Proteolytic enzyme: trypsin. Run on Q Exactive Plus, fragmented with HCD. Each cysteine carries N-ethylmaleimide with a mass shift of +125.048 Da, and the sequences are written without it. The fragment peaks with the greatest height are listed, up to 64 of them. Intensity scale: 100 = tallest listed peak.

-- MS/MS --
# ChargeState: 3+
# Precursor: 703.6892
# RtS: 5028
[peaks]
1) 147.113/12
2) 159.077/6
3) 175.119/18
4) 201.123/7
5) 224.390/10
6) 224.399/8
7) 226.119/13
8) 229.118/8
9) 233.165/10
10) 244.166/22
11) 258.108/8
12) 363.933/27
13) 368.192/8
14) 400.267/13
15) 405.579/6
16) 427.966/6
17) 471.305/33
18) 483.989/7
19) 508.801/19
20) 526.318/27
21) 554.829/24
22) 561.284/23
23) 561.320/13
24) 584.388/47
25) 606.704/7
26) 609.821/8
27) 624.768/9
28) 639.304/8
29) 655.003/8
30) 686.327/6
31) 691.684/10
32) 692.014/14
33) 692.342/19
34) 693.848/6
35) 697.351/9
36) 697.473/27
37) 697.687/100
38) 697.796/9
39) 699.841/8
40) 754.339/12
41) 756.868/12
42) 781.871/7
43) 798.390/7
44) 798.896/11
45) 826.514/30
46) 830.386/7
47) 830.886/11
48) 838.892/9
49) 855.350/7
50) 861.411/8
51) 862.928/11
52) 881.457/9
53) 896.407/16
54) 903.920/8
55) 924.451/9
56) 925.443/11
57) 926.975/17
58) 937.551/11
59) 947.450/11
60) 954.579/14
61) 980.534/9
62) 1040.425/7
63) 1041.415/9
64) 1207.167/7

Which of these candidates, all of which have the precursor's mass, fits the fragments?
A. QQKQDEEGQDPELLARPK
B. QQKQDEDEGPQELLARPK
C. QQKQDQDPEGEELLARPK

B (QQKQDEDEGPQELLARPK).

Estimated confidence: firm, 99%
Interpreted peaks:
  697.687 p-H2O³⁺
  584.388 y5
  471.305 y4
  826.514 y7
  526.318 y9²⁺
  697.473 y6
  554.829 y10²⁺
  244.166 y2
  926.975 y16²⁺
  954.579 y8
  226.119 int PQ
  400.267 y3
  147.113 y1
  754.339 b13-H2O²⁺
  862.928 y15²⁺
  937.551 y8-NH3
  798.896 y14²⁺
  697.796 b12-H2O²⁺
  924.451 b16-H2O²⁺
  1041.415 b9-NH3
  368.192 b3-NH3
  258.108 int QE
  1040.425 b9-H2O
  855.350 b7-NH3